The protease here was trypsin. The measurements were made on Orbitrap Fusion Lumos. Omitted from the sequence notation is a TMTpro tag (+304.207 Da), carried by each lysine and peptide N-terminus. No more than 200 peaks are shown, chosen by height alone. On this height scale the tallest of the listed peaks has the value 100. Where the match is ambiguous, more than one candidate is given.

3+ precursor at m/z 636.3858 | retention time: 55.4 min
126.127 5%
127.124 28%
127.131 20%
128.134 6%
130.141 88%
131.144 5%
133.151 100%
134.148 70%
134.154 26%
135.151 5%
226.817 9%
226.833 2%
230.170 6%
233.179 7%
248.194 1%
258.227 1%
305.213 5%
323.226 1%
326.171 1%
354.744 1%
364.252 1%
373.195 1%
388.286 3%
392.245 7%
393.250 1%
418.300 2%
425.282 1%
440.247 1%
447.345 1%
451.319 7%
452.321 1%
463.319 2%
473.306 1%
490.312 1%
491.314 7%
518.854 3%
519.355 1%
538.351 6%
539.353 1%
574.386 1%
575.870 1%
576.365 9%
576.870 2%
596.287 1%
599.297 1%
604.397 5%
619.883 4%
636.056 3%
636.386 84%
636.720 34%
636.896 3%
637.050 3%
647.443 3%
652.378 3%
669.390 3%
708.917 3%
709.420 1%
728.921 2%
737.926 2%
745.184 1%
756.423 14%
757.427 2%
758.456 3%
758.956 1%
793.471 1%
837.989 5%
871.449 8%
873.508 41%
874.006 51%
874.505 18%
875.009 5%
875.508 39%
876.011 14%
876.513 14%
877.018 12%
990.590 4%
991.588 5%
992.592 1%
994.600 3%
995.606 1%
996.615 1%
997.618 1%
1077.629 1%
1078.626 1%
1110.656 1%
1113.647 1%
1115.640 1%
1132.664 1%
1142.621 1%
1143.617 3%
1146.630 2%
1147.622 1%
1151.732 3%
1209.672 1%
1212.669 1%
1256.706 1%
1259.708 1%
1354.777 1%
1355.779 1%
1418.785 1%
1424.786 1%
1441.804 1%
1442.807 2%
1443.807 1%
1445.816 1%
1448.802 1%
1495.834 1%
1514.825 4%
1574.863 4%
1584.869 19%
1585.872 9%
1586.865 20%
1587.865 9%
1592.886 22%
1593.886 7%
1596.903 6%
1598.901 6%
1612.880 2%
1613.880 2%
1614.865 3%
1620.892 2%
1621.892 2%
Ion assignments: 451.32 -> y1 +K; 538.35 -> y2 +S; 669.39 -> y3 +M; 756.42 -> y4 +S; 871.45 -> y5 +D; 652.38 -> y6++ +K; 708.92 -> y7++ +I; 758.46 -> y8++ +V; 392.25 -> b1 +S; 491.31 -> b2 +V; 604.40 -> b3 +I; 518.85 -> b4++ +K; 1151.73 -> b5 +D; 576.37 -> b5++; 619.88 -> b6++ +S; 728.92 -> b8++ +MS; 473.31 -> b2-H2O; 364.25 -> a1; 463.32 -> a2; 636.39 -> precursor+++; 305.21 -> whole tag; 126.13 -> tag reporter; 127.12 -> tag reporter; 127.13 -> tag reporter; 128.13 -> tag reporter; 130.14 -> tag reporter; 131.14 -> tag reporter; 133.15 -> tag reporter; 134.15 -> tag reporter; 134.15 -> tag reporter; 135.15 -> tag reporter; 393.25 -> b1 isotope; 452.32 -> y1 isotope; 519.36 -> b4++ isotope; 539.35 -> y2 isotope; 576.87 -> b5++ isotope; 636.72 -> precursor+++ isotope; 637.05 -> precursor+++ 2nd isotope; 709.42 -> y7++ isotope; 757.43 -> y4 isotope; 758.96 -> y8++ isotope
Candidate peptides:
1. SVIKDSMSK [99%]
Molecular formula: C65[13C]21H150N14[15N]6O24S
Precursor mass error: -1.2 ppm
Share of listed intensity explained: 59%
Bonds covered: 8 of 8